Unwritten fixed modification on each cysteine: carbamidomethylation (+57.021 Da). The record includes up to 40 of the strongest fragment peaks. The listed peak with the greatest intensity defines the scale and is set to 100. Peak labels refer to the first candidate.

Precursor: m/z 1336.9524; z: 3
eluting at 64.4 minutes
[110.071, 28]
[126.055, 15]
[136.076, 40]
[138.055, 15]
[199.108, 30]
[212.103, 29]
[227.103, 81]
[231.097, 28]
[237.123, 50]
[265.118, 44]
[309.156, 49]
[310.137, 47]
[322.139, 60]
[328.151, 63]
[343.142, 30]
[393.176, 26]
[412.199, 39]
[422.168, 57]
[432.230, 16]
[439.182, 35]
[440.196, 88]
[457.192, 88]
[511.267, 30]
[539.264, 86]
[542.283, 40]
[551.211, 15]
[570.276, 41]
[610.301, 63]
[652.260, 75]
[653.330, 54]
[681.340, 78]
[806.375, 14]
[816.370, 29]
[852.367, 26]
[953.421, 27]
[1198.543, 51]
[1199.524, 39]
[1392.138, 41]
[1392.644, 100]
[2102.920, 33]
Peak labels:
m/z 110.071: H immonium
m/z 136.076: Y immonium
m/z 237.123: a2
m/z 265.118: b2
m/z 309.156: int(PPN)
m/z 310.137: int(PET-H2O)
m/z 322.139: b3
m/z 328.151: int(PET)
m/z 343.142: int(PNM)
m/z 393.176: b4
m/z 422.168: y3
m/z 440.196: int(PPNM)
m/z 457.192: int(PETE)
m/z 539.264: int(PPNMV)
m/z 551.211: y4
m/z 570.276: int(PETEL)
m/z 610.301: int(PPNMVA)
m/z 652.260: y5
m/z 852.367: y7
m/z 953.421: y8
m/z 1392.138: y26 2+
m/z 1392.644: y26 2+ iso1
m/z 2102.920: y19
Peptide candidates:
1. TYGAPETELTYPPNMVAAPLAEEEHVSSATSITECDK, probability 90%
PTMs: only the fixed ones | Theoretical neutral mass: 4007.8292 Da | Precursor error: +1.5 ppm | Bond coverage: 10 of 36 | Observed mass: 4007.835 Da | Residues the ladder does not order: T1-Y2, P5-Y11, P12-A18, P19-A29, S31-I32, C35-K37

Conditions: The sample was prepared from Mus musculus. The study asks which hippocampal proteins change during kainate-induced epileptogenesis in mice, and how two putative antiepileptogenic drugs (PSD95BP and the iNOS inhibitor 1400W) modify these changes. Mice received kainic acid or water (control), then PSD95BP, 1400W or vehicle, with n=4 per group. Hippocampi were collected 7 days after status epilepticus for label-free proteomics. Recorded for this sample: strain: C57BL/6J; material: hippocampus; time: 7 days after status epilepticus induction. Protease: trypsin. Data were collected on Q Exactive.